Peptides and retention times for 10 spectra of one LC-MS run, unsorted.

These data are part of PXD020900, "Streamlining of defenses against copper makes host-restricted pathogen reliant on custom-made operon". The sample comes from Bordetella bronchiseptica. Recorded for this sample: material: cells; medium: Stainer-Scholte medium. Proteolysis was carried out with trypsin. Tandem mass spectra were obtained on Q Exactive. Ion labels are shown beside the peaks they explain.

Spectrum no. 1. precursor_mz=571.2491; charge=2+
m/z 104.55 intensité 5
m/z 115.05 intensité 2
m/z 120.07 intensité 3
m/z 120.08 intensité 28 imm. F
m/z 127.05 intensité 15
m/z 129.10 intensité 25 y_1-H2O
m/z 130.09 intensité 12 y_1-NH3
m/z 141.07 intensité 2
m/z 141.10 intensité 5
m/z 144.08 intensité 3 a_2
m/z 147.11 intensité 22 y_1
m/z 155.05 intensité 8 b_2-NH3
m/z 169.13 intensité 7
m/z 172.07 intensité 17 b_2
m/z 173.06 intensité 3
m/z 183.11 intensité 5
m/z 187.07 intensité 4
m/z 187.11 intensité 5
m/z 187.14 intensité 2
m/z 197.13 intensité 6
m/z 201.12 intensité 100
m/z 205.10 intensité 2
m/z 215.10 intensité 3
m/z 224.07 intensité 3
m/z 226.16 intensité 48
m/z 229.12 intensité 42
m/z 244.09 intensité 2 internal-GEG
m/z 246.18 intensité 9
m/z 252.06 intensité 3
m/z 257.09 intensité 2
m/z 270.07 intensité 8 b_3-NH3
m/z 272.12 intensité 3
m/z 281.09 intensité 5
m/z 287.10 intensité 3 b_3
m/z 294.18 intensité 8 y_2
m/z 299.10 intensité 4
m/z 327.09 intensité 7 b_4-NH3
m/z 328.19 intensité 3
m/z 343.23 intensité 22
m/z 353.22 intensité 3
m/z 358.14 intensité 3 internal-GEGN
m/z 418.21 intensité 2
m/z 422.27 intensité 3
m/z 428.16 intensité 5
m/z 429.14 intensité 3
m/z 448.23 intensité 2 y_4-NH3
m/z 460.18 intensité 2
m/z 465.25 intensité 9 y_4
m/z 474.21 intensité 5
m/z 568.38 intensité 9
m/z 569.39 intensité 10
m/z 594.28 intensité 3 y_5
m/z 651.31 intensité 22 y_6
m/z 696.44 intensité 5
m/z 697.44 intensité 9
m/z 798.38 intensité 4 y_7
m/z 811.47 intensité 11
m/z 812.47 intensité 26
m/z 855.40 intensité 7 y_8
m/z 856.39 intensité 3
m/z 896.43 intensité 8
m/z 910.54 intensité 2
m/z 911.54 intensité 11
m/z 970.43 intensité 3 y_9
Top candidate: GNDGFGEGNFK
Assignment confidence: confident, 99%
Probably mixed in: DLVDGAPKPVK (2+), giving 229.12 = b_2 | 246.18 = y_2 | 328.19 = b_3 | 343.23 = y_3 | 568.38 = y_5 | 696.44 = y_7 | 811.47 = y_8 | 910.54 = y_9
Retention time: 80.5 min

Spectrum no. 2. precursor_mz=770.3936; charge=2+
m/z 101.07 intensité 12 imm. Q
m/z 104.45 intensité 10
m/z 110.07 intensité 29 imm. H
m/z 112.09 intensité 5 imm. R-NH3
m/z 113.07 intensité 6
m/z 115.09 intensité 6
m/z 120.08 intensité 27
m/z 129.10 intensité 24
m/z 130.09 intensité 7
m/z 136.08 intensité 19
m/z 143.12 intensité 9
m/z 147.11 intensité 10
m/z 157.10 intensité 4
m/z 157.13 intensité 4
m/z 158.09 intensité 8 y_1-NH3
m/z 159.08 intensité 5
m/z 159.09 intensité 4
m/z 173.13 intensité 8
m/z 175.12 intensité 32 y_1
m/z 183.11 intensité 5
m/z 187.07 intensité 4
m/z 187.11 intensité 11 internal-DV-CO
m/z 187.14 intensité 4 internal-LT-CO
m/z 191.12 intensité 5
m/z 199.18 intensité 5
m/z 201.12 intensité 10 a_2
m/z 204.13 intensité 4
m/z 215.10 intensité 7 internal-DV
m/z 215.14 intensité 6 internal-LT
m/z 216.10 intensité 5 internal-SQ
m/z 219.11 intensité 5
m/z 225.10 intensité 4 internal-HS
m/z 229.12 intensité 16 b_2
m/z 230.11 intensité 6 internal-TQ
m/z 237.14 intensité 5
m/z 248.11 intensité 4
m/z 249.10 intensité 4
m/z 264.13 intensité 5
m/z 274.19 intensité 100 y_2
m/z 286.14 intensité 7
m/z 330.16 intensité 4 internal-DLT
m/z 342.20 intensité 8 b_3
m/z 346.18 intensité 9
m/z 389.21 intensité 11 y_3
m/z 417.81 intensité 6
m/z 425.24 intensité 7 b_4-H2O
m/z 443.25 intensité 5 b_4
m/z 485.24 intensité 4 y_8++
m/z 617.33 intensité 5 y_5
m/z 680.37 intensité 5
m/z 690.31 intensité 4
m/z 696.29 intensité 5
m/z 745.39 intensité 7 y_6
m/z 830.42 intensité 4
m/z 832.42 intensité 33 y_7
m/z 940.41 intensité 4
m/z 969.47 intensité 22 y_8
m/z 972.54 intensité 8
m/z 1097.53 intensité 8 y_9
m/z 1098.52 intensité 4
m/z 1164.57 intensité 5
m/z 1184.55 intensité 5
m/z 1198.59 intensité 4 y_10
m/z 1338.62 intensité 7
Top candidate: LDLTQHSQLDDVR
Assignment confidence: confident, 99%
Retention time: 110.8 min

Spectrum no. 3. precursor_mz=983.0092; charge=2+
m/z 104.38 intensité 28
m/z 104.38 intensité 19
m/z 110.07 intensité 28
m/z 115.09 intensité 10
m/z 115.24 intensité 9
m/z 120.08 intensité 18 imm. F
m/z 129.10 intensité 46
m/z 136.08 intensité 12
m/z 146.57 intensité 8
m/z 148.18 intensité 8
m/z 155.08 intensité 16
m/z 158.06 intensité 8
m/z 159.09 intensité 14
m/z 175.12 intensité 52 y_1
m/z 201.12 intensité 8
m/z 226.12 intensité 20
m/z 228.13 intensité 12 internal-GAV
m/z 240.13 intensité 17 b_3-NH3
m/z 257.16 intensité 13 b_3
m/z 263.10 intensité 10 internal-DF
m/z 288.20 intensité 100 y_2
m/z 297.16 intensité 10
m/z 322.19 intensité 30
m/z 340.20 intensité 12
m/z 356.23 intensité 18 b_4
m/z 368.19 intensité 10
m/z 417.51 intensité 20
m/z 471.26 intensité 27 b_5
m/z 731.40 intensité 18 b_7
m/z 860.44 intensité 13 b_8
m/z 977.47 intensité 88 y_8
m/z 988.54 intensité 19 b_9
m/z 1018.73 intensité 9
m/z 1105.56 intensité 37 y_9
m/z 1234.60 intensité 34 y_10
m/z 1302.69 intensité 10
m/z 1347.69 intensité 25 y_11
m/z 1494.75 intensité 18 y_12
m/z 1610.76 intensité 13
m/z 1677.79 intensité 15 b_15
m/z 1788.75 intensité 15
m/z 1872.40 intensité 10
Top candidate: KGAVDFLEKPFNESDLR
Assignment confidence: confident, 99%
Retention time: 156.2 min

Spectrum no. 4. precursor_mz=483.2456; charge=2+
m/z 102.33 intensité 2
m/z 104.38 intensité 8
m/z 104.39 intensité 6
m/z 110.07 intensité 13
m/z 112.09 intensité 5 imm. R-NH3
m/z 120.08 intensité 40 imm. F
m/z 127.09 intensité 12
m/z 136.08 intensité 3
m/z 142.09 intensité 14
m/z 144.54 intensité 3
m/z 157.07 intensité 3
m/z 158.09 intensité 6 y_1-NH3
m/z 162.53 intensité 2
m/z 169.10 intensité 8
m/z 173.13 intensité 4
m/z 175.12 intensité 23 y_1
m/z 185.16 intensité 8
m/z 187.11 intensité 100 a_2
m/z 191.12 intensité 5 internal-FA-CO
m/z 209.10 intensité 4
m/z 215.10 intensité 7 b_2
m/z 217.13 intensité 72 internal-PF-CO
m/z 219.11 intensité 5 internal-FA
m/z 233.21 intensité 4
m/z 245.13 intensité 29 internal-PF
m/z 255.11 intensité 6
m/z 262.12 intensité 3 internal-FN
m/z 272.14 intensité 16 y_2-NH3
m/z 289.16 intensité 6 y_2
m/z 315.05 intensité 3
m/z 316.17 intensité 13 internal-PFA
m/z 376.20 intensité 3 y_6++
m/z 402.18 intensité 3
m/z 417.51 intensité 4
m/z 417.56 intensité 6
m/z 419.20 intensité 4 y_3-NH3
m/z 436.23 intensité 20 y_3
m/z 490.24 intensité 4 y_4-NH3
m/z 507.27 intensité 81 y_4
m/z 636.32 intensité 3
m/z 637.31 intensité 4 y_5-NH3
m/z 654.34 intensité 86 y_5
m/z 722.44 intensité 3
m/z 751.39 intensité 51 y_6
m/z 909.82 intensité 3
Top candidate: DVPFAFNR
Assignment confidence: confident, 99%
Retention time: 149.2 min

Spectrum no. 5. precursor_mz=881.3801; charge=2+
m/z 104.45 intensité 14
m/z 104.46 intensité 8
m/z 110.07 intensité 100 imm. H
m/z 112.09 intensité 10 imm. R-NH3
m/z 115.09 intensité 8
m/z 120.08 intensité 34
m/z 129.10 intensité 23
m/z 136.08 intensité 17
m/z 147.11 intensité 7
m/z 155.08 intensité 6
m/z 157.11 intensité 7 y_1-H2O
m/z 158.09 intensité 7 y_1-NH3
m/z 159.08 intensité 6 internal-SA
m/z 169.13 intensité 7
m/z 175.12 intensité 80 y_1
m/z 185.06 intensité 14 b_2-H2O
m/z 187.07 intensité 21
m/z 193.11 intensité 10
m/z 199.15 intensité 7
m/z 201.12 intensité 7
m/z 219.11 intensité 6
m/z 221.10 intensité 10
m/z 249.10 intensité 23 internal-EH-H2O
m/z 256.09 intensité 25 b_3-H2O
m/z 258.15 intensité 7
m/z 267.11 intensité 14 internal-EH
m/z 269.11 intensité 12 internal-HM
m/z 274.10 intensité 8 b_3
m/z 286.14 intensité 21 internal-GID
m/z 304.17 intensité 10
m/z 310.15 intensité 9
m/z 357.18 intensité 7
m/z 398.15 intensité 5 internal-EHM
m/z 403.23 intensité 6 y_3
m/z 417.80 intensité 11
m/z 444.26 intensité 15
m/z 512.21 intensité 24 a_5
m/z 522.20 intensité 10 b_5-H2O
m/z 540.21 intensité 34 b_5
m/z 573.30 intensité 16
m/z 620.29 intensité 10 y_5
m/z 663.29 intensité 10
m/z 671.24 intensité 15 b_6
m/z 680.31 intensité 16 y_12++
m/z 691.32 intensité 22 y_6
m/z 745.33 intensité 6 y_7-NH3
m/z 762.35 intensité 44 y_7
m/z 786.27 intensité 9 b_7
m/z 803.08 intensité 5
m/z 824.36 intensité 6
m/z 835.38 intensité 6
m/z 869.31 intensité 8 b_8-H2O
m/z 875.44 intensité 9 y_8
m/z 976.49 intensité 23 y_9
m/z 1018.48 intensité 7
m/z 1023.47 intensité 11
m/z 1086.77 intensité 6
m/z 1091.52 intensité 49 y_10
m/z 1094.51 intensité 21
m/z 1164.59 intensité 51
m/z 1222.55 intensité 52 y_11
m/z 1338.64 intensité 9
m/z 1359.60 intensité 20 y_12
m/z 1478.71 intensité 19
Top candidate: DSAEHMDTIAAC[Carbamidomethyl]GIDR
Assignment confidence: confident, 99%
Retention time: 110.7 min

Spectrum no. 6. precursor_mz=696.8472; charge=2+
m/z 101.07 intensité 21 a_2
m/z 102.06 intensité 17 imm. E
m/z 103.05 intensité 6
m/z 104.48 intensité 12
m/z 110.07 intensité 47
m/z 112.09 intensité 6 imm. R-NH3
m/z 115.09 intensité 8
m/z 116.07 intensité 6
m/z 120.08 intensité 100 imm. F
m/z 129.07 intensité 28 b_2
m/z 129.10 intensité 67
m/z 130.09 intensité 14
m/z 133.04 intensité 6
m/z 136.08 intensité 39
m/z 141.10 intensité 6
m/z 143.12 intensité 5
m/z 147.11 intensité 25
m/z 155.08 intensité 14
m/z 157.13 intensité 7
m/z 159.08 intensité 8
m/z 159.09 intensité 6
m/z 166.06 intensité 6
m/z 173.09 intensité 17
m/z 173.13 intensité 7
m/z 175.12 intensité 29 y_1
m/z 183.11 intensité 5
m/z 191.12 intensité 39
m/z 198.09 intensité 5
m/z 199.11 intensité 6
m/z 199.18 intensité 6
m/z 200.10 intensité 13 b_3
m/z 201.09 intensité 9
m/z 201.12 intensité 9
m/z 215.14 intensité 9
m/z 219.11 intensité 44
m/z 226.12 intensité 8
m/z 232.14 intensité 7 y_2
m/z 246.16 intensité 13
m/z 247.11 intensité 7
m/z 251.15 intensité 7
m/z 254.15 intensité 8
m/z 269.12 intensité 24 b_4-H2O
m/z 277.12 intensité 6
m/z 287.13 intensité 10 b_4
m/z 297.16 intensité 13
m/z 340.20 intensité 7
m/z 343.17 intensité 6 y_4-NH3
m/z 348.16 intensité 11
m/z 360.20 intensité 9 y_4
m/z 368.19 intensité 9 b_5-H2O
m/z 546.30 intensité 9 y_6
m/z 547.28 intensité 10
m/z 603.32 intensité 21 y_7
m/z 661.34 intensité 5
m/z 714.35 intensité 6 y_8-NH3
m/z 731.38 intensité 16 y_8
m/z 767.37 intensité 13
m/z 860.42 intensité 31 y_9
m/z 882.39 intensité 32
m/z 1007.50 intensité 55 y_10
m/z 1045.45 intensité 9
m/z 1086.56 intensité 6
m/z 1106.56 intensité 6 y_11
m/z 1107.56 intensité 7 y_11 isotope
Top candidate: GAASVFEQGSVGAGR
Assignment confidence: confident, 99%
Retention time: 102.8 min

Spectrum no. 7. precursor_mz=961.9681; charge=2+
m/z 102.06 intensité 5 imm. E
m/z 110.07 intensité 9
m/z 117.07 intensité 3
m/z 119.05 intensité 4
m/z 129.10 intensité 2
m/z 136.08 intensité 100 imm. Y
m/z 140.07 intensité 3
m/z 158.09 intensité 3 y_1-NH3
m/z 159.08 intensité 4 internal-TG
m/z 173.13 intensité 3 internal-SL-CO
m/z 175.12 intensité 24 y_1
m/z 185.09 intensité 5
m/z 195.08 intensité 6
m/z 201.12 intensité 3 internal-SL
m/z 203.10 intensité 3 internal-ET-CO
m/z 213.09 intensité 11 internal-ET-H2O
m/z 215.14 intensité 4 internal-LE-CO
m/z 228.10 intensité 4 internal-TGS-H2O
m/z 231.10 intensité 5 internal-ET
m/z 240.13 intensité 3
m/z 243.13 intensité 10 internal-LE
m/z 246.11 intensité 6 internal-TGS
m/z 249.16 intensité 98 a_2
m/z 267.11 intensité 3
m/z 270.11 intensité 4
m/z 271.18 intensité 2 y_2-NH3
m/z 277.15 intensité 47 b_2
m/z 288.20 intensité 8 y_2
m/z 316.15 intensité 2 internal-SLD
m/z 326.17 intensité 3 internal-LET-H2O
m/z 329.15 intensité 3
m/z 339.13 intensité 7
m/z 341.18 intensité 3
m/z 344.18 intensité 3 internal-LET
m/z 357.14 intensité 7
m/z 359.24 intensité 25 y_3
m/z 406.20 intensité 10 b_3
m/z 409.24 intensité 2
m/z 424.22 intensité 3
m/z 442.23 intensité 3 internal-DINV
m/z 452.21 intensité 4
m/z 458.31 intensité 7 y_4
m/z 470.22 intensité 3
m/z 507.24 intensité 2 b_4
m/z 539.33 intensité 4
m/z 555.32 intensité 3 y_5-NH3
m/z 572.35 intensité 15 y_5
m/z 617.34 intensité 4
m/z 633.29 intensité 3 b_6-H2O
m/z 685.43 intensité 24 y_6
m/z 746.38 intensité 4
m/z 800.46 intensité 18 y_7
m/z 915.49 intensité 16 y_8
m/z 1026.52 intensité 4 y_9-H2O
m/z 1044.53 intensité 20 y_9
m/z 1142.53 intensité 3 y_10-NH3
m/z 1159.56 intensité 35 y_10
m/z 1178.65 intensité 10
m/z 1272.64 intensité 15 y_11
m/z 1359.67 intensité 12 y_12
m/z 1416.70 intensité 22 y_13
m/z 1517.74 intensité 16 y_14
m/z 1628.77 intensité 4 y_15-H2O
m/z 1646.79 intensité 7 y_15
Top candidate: YLETGSLDEDDINVALR
Assignment confidence: confident, 99%
Retention time: 186.0 min

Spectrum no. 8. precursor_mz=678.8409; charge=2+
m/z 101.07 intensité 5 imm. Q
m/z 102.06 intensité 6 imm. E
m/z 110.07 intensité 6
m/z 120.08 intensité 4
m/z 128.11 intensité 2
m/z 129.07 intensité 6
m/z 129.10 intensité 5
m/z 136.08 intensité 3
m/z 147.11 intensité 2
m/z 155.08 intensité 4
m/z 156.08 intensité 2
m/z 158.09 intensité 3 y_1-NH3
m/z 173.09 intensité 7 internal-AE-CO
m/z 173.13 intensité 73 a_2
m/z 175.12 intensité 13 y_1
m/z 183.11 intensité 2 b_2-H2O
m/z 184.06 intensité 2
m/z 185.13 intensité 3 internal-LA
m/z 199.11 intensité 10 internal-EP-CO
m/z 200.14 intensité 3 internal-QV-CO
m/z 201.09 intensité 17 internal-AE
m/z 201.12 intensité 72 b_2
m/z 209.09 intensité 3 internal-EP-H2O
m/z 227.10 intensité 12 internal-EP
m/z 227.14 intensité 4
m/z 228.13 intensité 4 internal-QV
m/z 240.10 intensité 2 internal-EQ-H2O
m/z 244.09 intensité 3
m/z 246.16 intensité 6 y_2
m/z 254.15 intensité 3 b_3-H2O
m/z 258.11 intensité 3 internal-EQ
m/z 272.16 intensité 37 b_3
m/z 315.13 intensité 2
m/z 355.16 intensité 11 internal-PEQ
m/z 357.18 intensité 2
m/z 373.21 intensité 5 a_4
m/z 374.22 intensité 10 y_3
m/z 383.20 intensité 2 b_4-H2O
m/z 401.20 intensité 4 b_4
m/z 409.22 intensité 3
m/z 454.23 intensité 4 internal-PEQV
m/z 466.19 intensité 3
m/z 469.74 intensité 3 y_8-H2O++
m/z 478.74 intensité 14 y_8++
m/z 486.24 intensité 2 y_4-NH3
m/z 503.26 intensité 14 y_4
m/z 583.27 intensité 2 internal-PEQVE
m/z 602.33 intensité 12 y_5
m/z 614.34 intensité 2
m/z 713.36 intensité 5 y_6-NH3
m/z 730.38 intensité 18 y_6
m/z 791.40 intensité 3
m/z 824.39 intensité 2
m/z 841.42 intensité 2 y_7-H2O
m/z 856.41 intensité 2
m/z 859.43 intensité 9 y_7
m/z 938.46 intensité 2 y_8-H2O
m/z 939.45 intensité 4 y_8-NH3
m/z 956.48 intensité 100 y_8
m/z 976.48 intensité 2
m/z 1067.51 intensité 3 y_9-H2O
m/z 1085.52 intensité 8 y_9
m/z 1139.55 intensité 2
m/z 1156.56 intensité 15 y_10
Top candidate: SLAEPEQVEQAR
Assignment confidence: confident, 99%
Retention time: 83.6 min

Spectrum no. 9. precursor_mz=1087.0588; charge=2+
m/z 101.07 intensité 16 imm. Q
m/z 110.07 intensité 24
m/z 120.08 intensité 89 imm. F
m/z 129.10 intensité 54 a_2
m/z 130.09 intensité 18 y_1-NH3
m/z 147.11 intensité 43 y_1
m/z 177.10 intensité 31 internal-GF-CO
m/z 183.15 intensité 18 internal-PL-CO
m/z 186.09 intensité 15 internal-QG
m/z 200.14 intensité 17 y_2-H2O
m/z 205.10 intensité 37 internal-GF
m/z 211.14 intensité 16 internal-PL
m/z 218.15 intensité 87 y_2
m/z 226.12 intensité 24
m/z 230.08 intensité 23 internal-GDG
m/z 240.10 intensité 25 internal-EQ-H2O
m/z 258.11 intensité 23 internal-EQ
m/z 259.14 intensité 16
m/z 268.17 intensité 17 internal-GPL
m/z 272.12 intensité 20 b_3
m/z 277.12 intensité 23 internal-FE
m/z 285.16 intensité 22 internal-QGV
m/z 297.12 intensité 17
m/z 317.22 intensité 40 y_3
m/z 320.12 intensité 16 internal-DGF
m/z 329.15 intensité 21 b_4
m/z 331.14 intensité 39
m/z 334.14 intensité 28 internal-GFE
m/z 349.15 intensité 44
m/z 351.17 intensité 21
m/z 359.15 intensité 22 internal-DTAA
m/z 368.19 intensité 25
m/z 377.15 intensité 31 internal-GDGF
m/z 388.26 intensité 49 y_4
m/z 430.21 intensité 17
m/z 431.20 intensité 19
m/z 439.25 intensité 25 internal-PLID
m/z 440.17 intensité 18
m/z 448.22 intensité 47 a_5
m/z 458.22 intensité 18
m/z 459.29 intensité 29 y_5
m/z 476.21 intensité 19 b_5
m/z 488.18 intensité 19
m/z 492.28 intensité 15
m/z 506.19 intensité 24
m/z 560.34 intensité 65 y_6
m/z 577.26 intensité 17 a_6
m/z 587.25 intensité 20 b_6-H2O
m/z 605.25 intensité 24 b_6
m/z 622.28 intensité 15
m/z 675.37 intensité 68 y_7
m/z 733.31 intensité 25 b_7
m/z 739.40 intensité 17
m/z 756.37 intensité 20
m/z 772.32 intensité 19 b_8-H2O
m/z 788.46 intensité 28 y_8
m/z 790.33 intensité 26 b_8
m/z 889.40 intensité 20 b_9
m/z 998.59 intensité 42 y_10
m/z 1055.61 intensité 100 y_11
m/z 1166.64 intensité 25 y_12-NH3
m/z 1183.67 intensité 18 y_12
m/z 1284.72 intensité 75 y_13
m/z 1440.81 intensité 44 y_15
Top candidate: VGDGFEQGVTQGPLIDTAAVAK
Assignment confidence: confident, 99%
Retention time: 185.8 min

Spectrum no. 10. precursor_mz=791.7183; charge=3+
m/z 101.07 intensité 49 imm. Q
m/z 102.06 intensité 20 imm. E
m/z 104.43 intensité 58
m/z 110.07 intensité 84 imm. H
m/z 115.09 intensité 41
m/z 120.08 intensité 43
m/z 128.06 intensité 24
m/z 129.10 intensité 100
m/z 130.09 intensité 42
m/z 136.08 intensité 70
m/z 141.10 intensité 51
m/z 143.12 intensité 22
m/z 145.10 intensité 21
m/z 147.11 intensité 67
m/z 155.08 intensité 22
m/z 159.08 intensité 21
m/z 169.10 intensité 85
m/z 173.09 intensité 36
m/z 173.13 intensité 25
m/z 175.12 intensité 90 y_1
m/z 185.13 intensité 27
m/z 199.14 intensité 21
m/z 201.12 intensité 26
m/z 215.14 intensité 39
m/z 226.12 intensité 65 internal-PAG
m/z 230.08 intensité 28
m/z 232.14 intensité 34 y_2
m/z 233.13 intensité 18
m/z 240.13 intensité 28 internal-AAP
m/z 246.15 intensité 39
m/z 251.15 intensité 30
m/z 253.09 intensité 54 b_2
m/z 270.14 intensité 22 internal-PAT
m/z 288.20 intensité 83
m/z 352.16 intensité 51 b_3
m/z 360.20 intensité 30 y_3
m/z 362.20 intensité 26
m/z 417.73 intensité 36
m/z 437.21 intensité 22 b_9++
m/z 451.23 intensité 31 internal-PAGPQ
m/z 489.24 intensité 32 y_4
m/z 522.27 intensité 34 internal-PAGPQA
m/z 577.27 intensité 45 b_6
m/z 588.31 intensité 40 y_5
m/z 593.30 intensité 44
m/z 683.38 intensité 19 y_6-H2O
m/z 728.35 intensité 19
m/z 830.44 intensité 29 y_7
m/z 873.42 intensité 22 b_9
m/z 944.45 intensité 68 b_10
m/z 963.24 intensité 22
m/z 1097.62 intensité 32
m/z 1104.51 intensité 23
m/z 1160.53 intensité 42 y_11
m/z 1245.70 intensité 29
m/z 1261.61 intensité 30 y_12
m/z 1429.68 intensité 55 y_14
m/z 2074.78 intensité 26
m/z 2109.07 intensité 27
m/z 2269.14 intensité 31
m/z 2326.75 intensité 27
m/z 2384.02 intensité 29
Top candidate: DHVPAGPQAAPATGSADELVEQGR
Assignment confidence: confident, 99%
Retention time: 128.7 min